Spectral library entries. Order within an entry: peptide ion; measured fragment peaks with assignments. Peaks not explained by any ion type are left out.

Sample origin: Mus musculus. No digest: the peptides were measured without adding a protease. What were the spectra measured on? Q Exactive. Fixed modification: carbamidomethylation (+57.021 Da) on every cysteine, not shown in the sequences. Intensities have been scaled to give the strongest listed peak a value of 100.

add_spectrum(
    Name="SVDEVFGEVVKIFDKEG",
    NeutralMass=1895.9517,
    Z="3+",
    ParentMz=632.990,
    peaks=[(102.055, 1.8, "imm E"), (120.081, 10.1, "imm F"), (159.112, 100.0, "a2"), (187.071, 8.0, "y2-H2O"), (187.107, 22.6, "b2"), (201.123, 2.9, "int(EV-CO)"), (205.097, 2.7, "int(FG)"), (217.081, 9.0, "int(DE-CO)"), (219.149, 4.8, "int(VF-CO)"), (229.118, 2.1, "int(EV)"), (244.128, 3.2, "int(DK)"), (245.076, 37.5, "int(DE)"), (247.143, 2.2, "int(VF)"), (286.139, 4.2, "int(GEV)"), (302.133, 7.6, "b3"), (316.149, 2.6, "y3-NH3"), (333.176, 6.3, "y3"), (334.139, 7.1, "int(FGE)"), (344.144, 15.0, "int(VDE)"), (385.208, 2.0, "int(GEVV)"), (413.164, 2.8, "b4-H2O"), (431.176, 4.1, "b4"), (433.207, 5.5, "int(EVFG)"), (448.203, 3.5, "y4"), (504.281, 5.0, "int(KIFD)"), (520.240, 2.5, "int(FDKE)"), (595.270, 5.9, "y5"), (708.352, 5.1, "y6"), (836.447, 9.6, "y7"), (935.515, 8.0, "y8"), (1016.570, 3.0, "y9-H2O"), (1034.582, 5.2, "y9"), (1145.614, 4.1, "y10-H2O"), (1220.649, 20.6, "y11"), (1349.708, 1.9, "y12-H2O"), (1367.716, 33.8, "y12"), (1466.782, 11.4, "y13"), (1577.813, 1.7, "y14-H2O"), (1595.824, 4.2, "y14"), (1692.835, 3.9, "y15-H2O"), (1710.850, 26.5, "y15")]
)
Posterior probability: 0.99